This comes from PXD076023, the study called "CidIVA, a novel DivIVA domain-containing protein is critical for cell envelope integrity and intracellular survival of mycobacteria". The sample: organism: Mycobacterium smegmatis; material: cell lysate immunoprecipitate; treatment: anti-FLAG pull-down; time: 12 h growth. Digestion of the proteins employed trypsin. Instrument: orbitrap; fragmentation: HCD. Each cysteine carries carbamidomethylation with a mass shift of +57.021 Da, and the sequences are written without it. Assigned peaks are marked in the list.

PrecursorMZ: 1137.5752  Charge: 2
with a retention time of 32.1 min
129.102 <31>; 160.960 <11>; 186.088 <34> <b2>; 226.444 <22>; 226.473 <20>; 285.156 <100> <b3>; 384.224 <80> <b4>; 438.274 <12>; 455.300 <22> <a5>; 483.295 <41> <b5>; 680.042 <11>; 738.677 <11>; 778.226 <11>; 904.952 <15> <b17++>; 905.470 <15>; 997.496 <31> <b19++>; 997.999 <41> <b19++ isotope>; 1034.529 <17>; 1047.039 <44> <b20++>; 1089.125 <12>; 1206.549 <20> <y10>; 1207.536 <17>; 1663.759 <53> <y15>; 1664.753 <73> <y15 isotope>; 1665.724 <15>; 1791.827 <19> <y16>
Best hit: GQVVVKPGTTTPHTEFEGQVY - fairly high, 90%
Precursor mass error: +1.3 ppm; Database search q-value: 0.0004